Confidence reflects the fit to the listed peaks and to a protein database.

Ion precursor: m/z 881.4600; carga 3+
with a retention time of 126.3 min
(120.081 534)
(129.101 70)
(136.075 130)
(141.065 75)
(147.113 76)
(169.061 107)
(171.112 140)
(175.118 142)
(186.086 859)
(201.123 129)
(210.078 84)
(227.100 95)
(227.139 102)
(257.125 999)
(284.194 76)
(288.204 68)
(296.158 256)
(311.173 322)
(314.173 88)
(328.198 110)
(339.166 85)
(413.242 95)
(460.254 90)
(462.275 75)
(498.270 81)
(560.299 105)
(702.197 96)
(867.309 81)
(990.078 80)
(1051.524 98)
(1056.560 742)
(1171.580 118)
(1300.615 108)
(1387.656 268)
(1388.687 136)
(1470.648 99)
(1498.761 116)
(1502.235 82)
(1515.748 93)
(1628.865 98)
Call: ANAVFDILAVLQSEDPEEIKEGVR, probability 90%
Molecular formula: C116H188N30O40; Calculated mass: 2641.3599 Da; Explained intensity: 62%; Backbone bonds with an ion: 9 of 23; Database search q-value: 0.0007; Source protein: Nucleolar complex protein 4 homolog (Noc4l, Q5I0I8); Protein positions: 28-51; Taxon: Rattus norvegicus; Precursor neutral mass: 2641.358 Da
Assignments: 175.118: y1 | 460.254: y4 | 1056.560: y9 | 1171.580: y10 | 1300.615: y11 | 1387.656: y12 | 1515.748: y13 | 186.086: b2 | 257.125: b3 | 169.061: b2-NH3 | 339.166: b4-NH3 | 171.112: internal-AV | 227.100: internal-PE | 284.194: internal-LAV | 120.081: F immonium

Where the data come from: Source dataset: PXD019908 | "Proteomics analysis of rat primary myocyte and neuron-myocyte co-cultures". Organism: Rattus norvegicus. The study asks how sympathetic neurons affect cardiomyocyte network dynamics and conduction, using neonatal rat cardiomyocyte monocultures and sympathetic stellate neuron–cardiomyocyte co-cultures. Label-free proteomics compared co-cultures with myocyte monocultures. Only the co-culture runs are in this set. Recorded for this sample: material: neonatal cardiomyocyte and sympathetic neuron co-culture cells; treatment: co-culture with sympathetic stellate neurons. Peptides were produced with trypsin as the protease. Instrument = Q Exactive.